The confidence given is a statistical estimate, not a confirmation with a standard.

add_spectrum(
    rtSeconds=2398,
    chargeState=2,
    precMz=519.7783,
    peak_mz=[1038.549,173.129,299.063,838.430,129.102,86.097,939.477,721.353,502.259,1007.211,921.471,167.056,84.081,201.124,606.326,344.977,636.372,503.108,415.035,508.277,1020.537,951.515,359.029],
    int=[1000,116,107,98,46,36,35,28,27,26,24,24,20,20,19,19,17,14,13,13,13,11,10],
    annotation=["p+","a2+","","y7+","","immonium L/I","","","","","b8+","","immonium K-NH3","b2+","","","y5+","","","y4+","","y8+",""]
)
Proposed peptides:
1) SLSDKKFDV [99%]
Mods: none; Elemental formula: C46H75N11O16; Monoisotopic mass: 1037.5393 Da; Precursor error: +2.6 ppm; Explained intensity: 78%; Cleavages seen: 5 of 8; Protein: Trinucleotide repeat-containing gene 6B protein (TNRC6B, Q9UPQ9); Residues: 1089-1097; Measured neutral mass: 1037.542 Da; Residues whose order the peaks leave open: S3-D4, K6-D8

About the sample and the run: Sample species: Homo sapiens. Sample details: run type: fraction series; strain: SK-N-MC expressing HLA-A*02:01; material: cells; health: Ewing sarcoma; treatment: untreated; extract: HLA class I peptides (bb7.2 immunoprecipitation); fraction: 7. Protease digestion: not performed. The peptides were measured on Orbitrap Fusion.